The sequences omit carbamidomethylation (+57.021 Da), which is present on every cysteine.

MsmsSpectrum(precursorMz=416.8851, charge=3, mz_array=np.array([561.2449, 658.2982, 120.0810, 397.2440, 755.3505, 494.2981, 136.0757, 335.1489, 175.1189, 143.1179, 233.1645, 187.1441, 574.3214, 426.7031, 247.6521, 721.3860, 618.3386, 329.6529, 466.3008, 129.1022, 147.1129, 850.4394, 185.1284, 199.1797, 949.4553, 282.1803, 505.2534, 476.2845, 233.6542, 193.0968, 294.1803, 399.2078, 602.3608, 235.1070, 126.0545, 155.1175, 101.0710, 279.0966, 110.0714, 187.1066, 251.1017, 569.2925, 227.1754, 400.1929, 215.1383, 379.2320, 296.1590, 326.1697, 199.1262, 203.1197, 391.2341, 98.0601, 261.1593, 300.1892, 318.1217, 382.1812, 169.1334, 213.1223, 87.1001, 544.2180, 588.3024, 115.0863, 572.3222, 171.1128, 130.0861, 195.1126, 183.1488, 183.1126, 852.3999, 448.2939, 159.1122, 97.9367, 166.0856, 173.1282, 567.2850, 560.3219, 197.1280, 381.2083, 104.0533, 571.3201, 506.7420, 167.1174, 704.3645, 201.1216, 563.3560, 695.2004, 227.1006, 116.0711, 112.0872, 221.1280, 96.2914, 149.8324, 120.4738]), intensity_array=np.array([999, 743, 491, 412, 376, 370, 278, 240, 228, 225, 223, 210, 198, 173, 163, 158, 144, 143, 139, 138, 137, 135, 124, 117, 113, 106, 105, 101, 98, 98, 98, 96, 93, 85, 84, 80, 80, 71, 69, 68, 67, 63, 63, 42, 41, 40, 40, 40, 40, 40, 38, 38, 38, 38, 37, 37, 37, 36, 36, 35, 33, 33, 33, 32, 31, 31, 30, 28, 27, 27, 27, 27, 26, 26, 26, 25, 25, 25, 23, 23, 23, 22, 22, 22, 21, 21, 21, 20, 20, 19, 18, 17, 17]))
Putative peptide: VSLPPPPPECR
How sure: very high, 99%
Modifications: only the fixed ones
Error: +0.2 ppm
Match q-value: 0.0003
Precursor neutral mass: 1247.633 Da
Order not fixed by the main ion series: V1-S2, P8-E9
What each peak is:
imm. R-NH3: 112.09
a2: 159.11
internal PP-CO: 167.12
internal SL-CO: 173.13
y1: 175.12
internal SL-H2O: 183.11
b2: 187.11
internal PP: 195.11
internal SL: 201.12
internal PE: 227.10
b3-H2O: 282.18
b3: 300.19
y2-NH3: 318.12
y5²⁺: 329.65
y2: 335.15
b4-H2O: 379.23
b4: 397.24
y7²⁺: 426.70
a5: 466.30
b5-H2O: 476.28
b5: 494.30
y4-NH3: 544.22
y4: 561.24
y5: 658.30
y6: 755.35
y7: 852.40
y8: 949.46

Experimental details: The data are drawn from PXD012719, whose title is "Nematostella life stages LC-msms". Organism(s): Nematostella vectensis. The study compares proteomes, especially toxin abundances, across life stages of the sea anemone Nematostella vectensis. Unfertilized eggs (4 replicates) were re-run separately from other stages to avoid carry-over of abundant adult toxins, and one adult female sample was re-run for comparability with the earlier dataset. Digestion enzyme: trypsin. Data acquired on Q Exactive. Charge deconvolution was applied to those fragments whose charge was readable.